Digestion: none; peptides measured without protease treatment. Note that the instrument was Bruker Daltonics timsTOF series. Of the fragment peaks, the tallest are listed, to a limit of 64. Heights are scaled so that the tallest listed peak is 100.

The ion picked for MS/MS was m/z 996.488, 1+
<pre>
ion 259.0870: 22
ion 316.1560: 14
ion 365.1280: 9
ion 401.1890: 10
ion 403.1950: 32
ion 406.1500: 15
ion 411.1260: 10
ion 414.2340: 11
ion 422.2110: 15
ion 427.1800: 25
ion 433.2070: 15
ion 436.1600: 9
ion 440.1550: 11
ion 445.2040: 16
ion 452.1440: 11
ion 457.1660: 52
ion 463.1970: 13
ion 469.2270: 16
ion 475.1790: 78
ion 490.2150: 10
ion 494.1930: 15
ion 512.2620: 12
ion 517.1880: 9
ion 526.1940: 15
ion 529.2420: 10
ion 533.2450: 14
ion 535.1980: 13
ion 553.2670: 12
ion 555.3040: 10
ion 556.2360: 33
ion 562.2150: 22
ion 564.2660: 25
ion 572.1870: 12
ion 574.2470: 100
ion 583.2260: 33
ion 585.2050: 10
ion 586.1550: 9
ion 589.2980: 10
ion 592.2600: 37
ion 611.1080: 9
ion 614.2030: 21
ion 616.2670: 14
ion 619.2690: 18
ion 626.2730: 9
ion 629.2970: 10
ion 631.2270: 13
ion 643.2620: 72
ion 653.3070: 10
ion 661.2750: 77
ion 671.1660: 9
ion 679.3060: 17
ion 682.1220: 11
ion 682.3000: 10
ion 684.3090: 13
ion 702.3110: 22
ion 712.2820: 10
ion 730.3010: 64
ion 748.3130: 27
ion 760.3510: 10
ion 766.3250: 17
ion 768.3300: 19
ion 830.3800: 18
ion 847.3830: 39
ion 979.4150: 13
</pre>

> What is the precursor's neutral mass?
Neutral mass = 1 × (m/z − 1.00728) = 995.481 Da.

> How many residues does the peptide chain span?
A total of 9 residues.

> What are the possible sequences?
1. EEFSVSSVL (99%)

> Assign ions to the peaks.
  259.0870 b2
  406.1500 b3
  475.1790 b4-H2O
  564.2660 a5
  574.2470 b5-H2O
  592.2600 b5
  661.2750 b6-H2O
  679.3060 b6
  748.3130 b7-H2O
  766.3250 b7
  847.3830 b8-H2O

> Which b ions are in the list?
b2, b3, b5, b6 and b7.

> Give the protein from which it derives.
Serine/threonine-protein kinase MRCK alpha (CDC42BPA, Q5VT25), residues 1139 to 1147.